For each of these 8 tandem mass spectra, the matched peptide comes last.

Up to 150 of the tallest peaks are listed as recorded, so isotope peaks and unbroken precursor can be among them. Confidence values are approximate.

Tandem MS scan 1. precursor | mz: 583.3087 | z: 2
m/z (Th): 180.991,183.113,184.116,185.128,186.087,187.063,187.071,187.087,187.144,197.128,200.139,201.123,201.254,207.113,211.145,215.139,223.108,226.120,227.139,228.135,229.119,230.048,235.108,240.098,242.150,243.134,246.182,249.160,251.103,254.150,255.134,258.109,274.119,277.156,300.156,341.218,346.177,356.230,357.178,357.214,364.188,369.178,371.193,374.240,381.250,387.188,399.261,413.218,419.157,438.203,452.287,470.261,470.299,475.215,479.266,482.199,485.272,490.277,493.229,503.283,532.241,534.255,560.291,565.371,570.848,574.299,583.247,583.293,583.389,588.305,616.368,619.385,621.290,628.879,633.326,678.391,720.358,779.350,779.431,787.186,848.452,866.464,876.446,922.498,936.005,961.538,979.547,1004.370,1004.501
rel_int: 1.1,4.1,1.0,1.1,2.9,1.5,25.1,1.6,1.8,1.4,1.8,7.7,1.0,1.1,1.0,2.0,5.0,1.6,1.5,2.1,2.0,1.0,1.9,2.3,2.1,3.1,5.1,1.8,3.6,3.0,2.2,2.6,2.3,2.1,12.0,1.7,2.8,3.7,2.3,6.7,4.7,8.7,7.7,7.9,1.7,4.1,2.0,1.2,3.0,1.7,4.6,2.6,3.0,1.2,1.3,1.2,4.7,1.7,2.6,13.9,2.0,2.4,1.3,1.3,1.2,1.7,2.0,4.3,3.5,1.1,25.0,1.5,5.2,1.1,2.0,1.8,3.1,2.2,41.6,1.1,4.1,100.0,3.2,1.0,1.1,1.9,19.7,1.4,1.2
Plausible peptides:
#1 DALSYLEQVK	99%
Elemental formula: C52H84N12O18
Measured neutral mass: 1164.603 Da
Fragment ions:
ion	m/z
internal LS-H2O	183.113
internal LS-H2O+i	184.116
internal AL	185.128
b2	187.071
internal QV-CO	200.139
internal LS	201.123
internal LE-CO	215.139
internal SY-CO	223.108
internal QV	228.135
internal EQ-H2O	240.098
internal LE	243.134
y2	246.182
internal YL-CO	249.160
internal SY	251.103
internal EQ	258.109
internal YL	277.156
b3	300.156
internal LSY-H2O	346.177
y3-H2O	356.230
internal EQV	357.178
y3-NH3	357.214
internal LSY	364.188
b4-H2O	369.178
internal LEQ	371.193
y3	374.240
b4	387.188
internal LEQV	470.261
y4-H2O	485.272
y8^2	490.277
internal SYLE	493.229
y4	503.283
b5-H2O	532.241
internal YLEQ	534.255
prec-H2O^2	574.299
y5	616.368
y6	779.431
y7-H2O	848.452
y7	866.464
y8-H2O	961.538
y8	979.547

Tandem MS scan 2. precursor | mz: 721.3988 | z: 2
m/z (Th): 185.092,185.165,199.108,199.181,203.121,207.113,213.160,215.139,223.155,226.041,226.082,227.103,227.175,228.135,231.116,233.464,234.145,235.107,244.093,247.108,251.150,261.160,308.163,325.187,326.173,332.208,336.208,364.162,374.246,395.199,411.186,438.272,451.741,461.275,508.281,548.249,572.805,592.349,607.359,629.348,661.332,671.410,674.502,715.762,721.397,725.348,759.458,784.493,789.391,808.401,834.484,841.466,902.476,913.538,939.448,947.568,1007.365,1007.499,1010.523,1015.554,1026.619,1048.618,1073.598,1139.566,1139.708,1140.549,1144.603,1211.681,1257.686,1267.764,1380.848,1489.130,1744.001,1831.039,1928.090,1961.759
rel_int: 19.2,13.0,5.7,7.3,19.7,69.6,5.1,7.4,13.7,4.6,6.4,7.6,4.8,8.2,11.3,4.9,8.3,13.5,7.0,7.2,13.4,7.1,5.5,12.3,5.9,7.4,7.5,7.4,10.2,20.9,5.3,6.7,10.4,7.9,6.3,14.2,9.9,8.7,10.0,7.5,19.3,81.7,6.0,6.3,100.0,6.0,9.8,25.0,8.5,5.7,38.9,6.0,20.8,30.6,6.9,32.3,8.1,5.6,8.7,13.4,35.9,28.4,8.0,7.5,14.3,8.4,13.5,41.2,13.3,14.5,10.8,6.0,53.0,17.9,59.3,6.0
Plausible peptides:
#1 VMYTLINSFVVR	90%
Elemental formula: C67H108N16O17S
Measured neutral mass: 1440.783 Da
Fragment ions:
ion	m/z
a2	203.121
b2	231.116
y5	607.359
prec^2	721.397
y7	834.484
y8	947.568
y9	1048.618
y10	1211.681

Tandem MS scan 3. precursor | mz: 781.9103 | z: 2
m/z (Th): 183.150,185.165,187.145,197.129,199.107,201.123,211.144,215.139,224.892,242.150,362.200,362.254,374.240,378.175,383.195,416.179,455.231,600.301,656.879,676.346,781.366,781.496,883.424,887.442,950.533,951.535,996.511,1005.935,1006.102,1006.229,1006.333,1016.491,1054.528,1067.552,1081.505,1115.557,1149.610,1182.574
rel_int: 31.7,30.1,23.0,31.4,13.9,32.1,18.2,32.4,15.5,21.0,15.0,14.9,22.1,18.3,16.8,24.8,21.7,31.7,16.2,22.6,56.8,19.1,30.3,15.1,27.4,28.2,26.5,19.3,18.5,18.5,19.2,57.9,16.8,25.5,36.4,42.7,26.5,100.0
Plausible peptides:
#1 LGPIDALDMYDVLK	90%
Elemental formula: C71H115N15O22S
Measured neutral mass: 1561.806 Da
Fragment ions:
ion	m/z
y7	883.424
y8	996.511
y9	1067.552
y10	1182.574

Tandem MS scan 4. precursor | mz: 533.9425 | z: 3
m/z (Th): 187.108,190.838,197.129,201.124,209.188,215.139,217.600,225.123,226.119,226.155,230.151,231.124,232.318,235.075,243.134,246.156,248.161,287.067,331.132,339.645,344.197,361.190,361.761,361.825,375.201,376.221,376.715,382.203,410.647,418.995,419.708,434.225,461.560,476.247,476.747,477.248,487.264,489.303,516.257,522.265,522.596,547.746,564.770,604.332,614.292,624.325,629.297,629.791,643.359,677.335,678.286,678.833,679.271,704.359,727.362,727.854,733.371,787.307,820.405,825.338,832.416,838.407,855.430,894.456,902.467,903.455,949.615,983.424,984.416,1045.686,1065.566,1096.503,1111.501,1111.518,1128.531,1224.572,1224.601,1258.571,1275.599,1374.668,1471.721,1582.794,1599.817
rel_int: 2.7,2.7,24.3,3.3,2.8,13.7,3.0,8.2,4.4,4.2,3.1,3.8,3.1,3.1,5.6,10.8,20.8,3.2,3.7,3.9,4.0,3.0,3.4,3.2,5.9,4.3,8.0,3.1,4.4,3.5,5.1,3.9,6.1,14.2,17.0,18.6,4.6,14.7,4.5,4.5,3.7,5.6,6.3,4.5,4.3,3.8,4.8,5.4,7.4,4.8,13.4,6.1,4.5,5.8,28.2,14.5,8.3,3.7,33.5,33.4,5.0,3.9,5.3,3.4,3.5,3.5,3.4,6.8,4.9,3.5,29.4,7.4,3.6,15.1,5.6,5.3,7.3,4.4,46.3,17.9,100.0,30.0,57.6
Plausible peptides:
#1 KPVFGNHSEDIQTK	99%
Elemental formula: C70H110N20O23
Measured neutral mass: 1598.806 Da
Fragment ions:
ion	m/z
internal PV	197.129
b2	226.155
y2-H2O	230.151
y2	248.161
internal PVF	344.197
y3	376.221
b7-NH3^2	382.203
b8^2	434.225
y4	489.303
b10-NH3^2	547.746
y10^2	564.770
y5	604.332
y11-H2O^2	629.297
y11-NH3^2	629.791
b6	643.359
y12-H2O^2	678.833
b13^2	727.362
y13-NH3^2	727.854
y6	733.371
y7	820.405
y10-NH3	1111.501
b10	1111.518
y10	1128.531
b11	1224.601
y11-NH3	1258.571
y11	1275.599
y12	1374.668
y13	1471.721
prec	1599.817

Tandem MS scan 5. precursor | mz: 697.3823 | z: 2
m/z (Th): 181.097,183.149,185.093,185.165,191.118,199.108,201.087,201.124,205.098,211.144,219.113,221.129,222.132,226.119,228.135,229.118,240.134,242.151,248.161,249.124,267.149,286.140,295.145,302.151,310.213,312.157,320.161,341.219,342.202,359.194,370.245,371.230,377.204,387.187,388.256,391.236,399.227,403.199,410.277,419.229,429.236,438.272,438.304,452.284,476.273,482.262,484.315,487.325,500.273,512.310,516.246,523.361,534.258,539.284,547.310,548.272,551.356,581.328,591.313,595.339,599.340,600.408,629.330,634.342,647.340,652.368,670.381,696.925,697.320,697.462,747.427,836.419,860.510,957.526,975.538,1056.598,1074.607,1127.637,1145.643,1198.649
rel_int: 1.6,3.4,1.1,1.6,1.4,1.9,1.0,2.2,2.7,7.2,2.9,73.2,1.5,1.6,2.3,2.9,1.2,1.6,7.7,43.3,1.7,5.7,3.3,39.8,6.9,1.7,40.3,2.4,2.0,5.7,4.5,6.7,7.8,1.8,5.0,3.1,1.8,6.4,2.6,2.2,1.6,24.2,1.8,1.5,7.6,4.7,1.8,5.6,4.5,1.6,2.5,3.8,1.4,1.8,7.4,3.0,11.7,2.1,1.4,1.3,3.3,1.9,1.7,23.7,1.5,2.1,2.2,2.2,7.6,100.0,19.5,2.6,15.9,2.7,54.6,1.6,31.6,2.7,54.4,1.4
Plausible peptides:
#1 TFAVDLLSAVETK	99%
Elemental formula: C63H104N14O21
Measured neutral mass: 1392.750 Da
Fragment ions:
ion	m/z
internal FA-CO	191.118
internal LS	201.124
internal FA	219.113
a2	221.129
a2+i	222.132
internal DL	229.118
y2	248.161
b2	249.124
internal AVD	286.140
b3-H2O	302.151
b3	320.161
internal DLL	342.202
y3-H2O	359.194
internal LSAV	371.230
y3	377.204
internal SAVE	387.187
a4	391.236
internal AVDL	399.227
b4	419.229
internal DLLS	429.236
y4	476.273
b5-H2O	516.246
b5	534.258
y5	547.310
b6-H2O	629.330
y6	634.342
b6	647.340
y7	747.427
y8	860.510
y9-H2O	957.526
y9	975.538
y10-H2O	1056.598
y10	1074.607
y11-H2O	1127.637
y11	1145.643

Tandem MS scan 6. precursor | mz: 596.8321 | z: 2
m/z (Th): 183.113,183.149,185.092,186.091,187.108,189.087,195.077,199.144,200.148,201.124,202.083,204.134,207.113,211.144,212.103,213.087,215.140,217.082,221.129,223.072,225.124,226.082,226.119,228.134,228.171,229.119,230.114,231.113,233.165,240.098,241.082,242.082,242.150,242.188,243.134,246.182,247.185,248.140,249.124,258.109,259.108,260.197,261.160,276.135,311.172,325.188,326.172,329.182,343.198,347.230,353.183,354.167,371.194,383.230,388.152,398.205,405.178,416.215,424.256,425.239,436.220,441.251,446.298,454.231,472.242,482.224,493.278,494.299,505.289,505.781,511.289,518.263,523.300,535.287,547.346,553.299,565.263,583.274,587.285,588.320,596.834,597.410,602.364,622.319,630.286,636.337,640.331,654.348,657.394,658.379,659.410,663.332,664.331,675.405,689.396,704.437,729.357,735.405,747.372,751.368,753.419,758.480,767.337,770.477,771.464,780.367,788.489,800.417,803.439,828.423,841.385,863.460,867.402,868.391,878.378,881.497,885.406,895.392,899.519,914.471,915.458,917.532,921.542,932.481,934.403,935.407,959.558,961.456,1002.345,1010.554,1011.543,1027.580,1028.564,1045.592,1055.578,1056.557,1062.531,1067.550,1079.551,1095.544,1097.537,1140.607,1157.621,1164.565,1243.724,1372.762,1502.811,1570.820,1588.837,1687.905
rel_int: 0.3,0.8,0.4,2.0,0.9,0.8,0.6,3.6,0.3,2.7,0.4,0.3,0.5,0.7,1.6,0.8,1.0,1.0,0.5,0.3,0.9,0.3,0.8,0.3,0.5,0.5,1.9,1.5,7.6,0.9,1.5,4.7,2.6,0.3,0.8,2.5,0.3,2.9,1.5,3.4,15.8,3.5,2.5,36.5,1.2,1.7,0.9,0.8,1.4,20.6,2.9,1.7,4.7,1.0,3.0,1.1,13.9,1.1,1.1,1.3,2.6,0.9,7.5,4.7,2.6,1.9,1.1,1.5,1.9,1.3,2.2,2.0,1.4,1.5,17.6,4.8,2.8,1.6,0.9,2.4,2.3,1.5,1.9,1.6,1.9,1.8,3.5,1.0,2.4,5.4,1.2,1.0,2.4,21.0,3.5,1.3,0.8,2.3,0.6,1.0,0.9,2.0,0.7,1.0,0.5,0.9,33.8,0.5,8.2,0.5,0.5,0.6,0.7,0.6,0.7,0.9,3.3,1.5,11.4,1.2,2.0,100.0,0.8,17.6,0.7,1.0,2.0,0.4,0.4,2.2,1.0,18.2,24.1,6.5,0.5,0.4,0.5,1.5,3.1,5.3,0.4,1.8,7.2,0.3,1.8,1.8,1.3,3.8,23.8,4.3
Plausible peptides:
#1 FQELQTVSIK	99%
Elemental formula: C54H89N13O17
Measured neutral mass: 1191.650 Da
Fragment ions:
ion	m/z
internal TV-H2O	183.113
internal VS	187.108
internal TV	201.124
internal QT-H2O	212.103
internal EL-CO	215.140
internal EL-H2O	225.124
internal QT	230.114
internal QE-H2O	240.098
internal LQ	242.150
y2-H2O	242.188
internal EL	243.134
a2	248.140
internal QE	258.109
b2-NH3	259.108
y2	260.197
b2	276.135
internal QTV-H2O	311.172
internal LQT-H2O	325.188
internal QTV	329.182
internal LQT	343.198
y3	347.230
internal QEL-H2O	353.183
internal QEL	371.194
b3-NH3	388.152
b3	405.178
internal QTVS	416.215
y4	446.298
internal ELQT	472.242
b4	518.263
y9^2	523.300
y5	547.346
prec-NH3^2	588.320
prec^2	596.834
y6-H2O	657.394
y6-NH3	658.379
y6	675.405
b6-H2O	729.357
b6	747.372
y7-H2O	770.477
y7-NH3	771.464
y7	788.489
b7-H2O	828.423
y8-H2O	899.519
b8-H2O	915.458
y8	917.532
y9-H2O	1027.580
y9-NH3	1028.564
y9	1045.592

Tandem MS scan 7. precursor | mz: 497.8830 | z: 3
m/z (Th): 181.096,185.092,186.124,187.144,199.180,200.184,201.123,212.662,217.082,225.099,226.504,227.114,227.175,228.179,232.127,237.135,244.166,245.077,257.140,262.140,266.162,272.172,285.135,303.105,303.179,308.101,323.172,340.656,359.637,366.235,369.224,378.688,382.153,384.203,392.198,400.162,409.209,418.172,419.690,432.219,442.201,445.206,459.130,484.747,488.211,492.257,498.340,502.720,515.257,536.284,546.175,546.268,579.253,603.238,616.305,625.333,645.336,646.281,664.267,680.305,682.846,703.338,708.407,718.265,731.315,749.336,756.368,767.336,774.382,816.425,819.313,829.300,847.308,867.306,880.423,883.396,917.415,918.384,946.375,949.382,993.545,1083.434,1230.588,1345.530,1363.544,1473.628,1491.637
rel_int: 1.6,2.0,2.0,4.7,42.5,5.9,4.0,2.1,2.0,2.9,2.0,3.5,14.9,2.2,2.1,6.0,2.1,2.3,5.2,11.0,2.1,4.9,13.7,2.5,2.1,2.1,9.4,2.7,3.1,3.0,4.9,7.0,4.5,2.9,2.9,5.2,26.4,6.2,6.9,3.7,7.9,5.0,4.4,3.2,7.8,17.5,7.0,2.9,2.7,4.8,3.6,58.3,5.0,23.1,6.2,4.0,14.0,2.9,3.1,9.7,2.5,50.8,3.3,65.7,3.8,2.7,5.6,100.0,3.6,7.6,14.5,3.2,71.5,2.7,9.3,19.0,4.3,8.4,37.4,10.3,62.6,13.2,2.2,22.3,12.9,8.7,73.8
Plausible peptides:
#1 SREDDDEVHFDK	99%
Elemental formula: C61H90N18O26
Measured neutral mass: 1490.627 Da
Fragment ions:
ion	m/z
b2-NH3	227.114
y2	262.140
y5^2	323.172
b6^2	359.637
y6-H2O^2	378.688
internal VHF	384.203
internal HFD	400.162
y3	409.209
y7^2	445.206
b4	488.211
y8^2	502.720
y4	546.268
b5	603.238
y5	645.336
b11-H2O^2	664.267
b6	718.265
y6-H2O	756.368
y6	774.382
a7	819.313
b7-H2O	829.300
b7	847.308
a8	918.384
b8	946.375
b9	1083.434
b11	1345.530
prec	1491.637

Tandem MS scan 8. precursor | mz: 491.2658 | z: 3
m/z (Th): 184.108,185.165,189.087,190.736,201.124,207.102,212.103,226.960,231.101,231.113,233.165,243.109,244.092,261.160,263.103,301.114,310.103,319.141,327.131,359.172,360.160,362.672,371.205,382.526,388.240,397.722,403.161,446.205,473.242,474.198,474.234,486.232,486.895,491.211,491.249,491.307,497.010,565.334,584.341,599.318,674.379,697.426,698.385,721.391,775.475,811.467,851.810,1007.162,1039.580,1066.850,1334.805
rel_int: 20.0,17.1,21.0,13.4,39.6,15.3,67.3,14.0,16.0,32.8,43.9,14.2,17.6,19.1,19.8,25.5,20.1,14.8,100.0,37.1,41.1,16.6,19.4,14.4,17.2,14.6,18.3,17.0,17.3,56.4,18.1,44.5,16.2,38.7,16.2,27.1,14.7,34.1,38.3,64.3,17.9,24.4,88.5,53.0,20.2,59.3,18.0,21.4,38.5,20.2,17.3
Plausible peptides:
#1 TSLMDLLVIDSHK	99%
Elemental formula: C64H110N16O21S
Measured neutral mass: 1470.776 Da
Fragment ions:
ion	m/z
b2	189.087
internal LMD	360.160
y3	371.205
y7-NH3^2	397.722
internal LMDL	473.242
y4	486.232
y5	599.318
y6	698.385
y7	811.467
y9	1039.580

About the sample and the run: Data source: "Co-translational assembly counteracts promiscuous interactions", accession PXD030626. Sampled organism(s): Saccharomyces cerevisiae. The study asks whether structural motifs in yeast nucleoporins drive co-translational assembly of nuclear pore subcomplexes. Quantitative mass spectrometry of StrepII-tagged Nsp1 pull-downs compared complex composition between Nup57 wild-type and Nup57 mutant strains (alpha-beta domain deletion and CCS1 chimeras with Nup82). Proteolysis was carried out with trypsin. The measurements were made on Orbitrap Fusion Lumos. Where isotope peaks gave a fragment's charge, it was converted to its singly charged m/z.